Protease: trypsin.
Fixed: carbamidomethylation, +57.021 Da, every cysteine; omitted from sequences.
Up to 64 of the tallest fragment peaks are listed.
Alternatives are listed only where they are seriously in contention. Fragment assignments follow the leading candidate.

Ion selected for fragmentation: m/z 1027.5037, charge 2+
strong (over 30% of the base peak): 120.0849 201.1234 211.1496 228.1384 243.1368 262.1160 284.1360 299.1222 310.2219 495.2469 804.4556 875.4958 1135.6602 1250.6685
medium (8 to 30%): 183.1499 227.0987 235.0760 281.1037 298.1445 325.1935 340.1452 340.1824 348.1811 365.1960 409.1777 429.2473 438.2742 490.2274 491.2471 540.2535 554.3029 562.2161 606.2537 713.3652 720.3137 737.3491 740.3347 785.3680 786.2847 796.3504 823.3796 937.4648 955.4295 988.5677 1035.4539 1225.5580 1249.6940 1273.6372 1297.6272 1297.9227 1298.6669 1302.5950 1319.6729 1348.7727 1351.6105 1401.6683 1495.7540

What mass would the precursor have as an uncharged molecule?
The value is 2052.993 Da, the product of (m/z − 1.00728) and 2.

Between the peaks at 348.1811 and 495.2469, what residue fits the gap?
That is a gap of 147.0658, so it matches phenylalanine (F) (residue mass 147.0684).

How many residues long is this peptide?
18 residues in total.

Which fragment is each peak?
| m/z | ion |
|---|---|
| 348.1811 | y3+ +NSK |
| 495.2469 | y4+ +F |
| 804.4556 | y7+ +PLV |
| 875.4958 | y8+ +A |
| 988.5677 | y9+ +L |
| 1135.6602 | y10+ +F |
| 1249.6940 | y11+ +N |
| 1348.7727 | y12+ +V |
| 228.1384 | b2+ +NL |
| 340.1452 | b3-NH3+ |
| 429.2473 | internal-FLAP |

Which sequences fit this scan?
NLEDSM(+15.99)VNFLAPLVFNSK - high, 99%

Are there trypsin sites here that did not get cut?
None present.